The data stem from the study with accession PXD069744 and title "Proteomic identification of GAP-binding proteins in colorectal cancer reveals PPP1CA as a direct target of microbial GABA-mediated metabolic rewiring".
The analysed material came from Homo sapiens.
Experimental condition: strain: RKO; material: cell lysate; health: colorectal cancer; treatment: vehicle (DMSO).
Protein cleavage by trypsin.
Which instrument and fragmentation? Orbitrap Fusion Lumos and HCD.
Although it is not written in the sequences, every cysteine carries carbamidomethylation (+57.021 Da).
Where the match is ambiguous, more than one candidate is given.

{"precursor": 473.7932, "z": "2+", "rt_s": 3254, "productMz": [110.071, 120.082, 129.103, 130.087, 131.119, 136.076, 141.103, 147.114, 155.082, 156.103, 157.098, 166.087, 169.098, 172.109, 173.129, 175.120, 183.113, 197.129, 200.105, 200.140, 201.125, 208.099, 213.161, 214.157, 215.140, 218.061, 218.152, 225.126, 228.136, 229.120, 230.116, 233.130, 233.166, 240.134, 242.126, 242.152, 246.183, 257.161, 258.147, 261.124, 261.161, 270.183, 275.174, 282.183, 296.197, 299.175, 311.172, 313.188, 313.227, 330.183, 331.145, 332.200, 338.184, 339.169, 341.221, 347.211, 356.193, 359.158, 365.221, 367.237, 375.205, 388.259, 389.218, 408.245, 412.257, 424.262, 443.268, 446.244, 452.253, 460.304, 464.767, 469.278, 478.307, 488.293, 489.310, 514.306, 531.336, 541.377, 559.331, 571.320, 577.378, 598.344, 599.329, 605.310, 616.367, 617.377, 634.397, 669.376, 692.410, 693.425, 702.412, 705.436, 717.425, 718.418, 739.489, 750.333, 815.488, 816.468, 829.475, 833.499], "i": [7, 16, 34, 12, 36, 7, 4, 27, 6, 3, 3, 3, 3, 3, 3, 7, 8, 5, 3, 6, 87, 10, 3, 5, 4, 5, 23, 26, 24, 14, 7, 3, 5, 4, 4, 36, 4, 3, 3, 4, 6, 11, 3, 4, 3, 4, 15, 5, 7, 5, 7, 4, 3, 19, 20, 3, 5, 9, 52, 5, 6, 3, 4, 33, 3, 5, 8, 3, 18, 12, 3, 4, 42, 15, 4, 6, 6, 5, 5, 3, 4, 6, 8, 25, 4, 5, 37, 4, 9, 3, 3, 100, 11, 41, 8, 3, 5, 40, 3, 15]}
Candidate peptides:
- LQNLLFAK: 40%
- QLNLLFAK: 35%
- another sequence or form: 25%
Precursor neutral mass: 945.572 Da
Peak identities for the leading candidate:
y6+: 705.436
y2-NH3+: 201.125
y3+: 365.221
y4+: 478.307
y7-NH3+: 816.468
b2+: 242.152
y1-H2O+: 129.103
y1+: 147.114
b2-NH3+: 225.126
NL internal: 228.136
y2+: 218.152
NLL internal: 341.221
b3-NH3+: 339.169
b4-NH3+: 452.253
imm F: 120.082
y7+: 833.499
NLLF internal: 488.293
y1-NH3+: 130.087
LF internal: 261.161
y2-H2O+: 200.140
a2+: 214.157
LF-CO internal: 233.166
b3+: 356.193
b4+: 469.278
LFA internal: 332.200
b3-H2O+: 338.184
y3-H2O+: 347.211
y5++: 296.197